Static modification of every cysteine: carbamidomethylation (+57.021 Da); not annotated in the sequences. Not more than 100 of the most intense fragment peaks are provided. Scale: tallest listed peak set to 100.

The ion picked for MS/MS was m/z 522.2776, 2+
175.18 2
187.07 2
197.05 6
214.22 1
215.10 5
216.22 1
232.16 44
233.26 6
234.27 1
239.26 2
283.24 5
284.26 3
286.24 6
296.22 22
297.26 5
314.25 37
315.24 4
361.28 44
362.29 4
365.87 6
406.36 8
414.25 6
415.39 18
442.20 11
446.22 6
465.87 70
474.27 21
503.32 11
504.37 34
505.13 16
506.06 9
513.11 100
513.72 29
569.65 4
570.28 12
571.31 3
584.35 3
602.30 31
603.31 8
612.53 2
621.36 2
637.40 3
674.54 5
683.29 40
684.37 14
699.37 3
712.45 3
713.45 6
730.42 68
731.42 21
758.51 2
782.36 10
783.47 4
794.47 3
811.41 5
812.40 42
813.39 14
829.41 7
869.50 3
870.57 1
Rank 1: TPNTVGLGER (fairly confident); else TPNTVGLEGR (doubtful)
PTMs: none
Elemental formula: C43H74N14O16
Monoisotopic mass: 1042.5407 Da
Matched intensity: 22%
Bonds covered: 4 of 9
Measured neutral mass: 1042.541 Da
Residues whose order the peaks leave open: T1-T4, V5-G6, G8-E9
Identified fragments for the leading candidate:
y(1): 175.18
y(2)-H2O: 286.24
b(3)-NH3: 296.22
y(3): 361.28
y(3) isotope: 362.29
b(4): 414.25
y(4): 474.27
b(6): 570.28
b(6) isotope: 571.31
b(7): 683.29
b(7) isotope: 684.37
a(8): 712.45
y(7)-H2O: 713.45
b(9): 869.50
b(9) isotope: 870.57

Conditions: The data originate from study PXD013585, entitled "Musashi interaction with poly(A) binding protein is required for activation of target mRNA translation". Taxon: Xenopus laevis. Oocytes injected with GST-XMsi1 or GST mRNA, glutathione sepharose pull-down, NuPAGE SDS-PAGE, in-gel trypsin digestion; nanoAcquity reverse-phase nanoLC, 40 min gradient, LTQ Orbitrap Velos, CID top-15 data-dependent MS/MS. The sample: material: oocytes; extract: glutathione pull-down, in-gel tryptic digest. Digestion protease: trypsin. Tandem mass spectra were obtained on LTQ Orbitrap Velos. MS2 resolution: low (0.5 m/z tolerance).